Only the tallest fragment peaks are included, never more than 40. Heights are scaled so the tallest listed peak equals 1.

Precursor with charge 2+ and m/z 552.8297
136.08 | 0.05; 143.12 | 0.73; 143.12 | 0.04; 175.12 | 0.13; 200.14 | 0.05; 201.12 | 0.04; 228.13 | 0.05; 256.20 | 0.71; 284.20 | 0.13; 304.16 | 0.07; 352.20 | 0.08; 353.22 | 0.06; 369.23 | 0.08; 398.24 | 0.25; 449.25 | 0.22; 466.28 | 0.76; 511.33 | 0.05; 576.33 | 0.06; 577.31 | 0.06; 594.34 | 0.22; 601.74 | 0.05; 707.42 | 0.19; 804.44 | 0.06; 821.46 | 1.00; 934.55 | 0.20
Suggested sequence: [Carbamidomethyl]-LLNIQPPPR
Match confidence: 90%
Modifications: carbamidomethylation on the N-terminus
Formula: C50H85N15O13
Monoisotopic mass: 1103.6451 Da
Error: -0.3 ppm
Share of listed intensity explained: 93%
Bond coverage: 7 of 8
Protein: NADH dehydrogenase [ubiquinone] iron-sulfur protein 2, mitochondrial (Ndufs2, Q91WD5)
Residues whose order the peaks leave open: none
Annotation:
136.08 | 0.05 unknown; 143.12 | 0.73 a1; 143.12 | 0.04 unknown; 175.12 | 0.13 y1; 200.14 | 0.05 internal-LN-CO; 201.12 | 0.04 unknown; 228.13 | 0.05 internal-LN; 256.20 | 0.71 a2; 284.20 | 0.13 b2; 304.16 | 0.07 unknown; 352.20 | 0.08 y3-NH3; 353.22 | 0.06 unknown; 369.23 | 0.08 y3; 398.24 | 0.25 b3; 449.25 | 0.22 y4-NH3; 466.28 | 0.76 y4; 511.33 | 0.05 b4; 576.33 | 0.06 unknown; 577.31 | 0.06 y5-NH3; 594.34 | 0.22 y5; 601.74 | 0.05 unknown; 707.42 | 0.19 y6; 804.44 | 0.06 y7-NH3; 821.46 | 1.00 y7; 934.55 | 0.20 y8

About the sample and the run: Sample: Mus musculus. Recorded for this sample: material: soleus muscle fiber sarcoplasm, laser-microdissected; extract: tryptic digest. Enzymatic digestion was performed using trypsin. Note that the instrument was Q Exactive.